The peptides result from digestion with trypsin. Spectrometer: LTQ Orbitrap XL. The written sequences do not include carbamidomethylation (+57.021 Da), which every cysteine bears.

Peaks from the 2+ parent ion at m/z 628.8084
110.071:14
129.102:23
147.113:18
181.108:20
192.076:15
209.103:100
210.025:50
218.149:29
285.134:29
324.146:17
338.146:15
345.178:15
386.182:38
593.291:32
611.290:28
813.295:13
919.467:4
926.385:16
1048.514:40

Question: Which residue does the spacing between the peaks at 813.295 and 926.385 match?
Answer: The match is leucine or isoleucine (L/I): gap 113.090, residue mass 113.084.

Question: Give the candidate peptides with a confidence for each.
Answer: AHEDGSSEIIAK
Probability correct: 99%
Other possibilities: none close

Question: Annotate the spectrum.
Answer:
y1	147.113
y2	218.149
y9	919.467
y10	1048.514
y11^2	593.291
b2	209.103
b3	338.146
b8	813.295
b9	926.385
y1-H2O	129.102
a2	181.108
imm(H)	110.071

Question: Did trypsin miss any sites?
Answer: Count: 0.

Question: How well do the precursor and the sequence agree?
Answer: The error is -1.7 ppm, given a calculated m/z of 628.8095.

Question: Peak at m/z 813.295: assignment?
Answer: The ion b8 accounts for m/z 813.295: the first 8 residues (AHEDGSSE), charge 1+.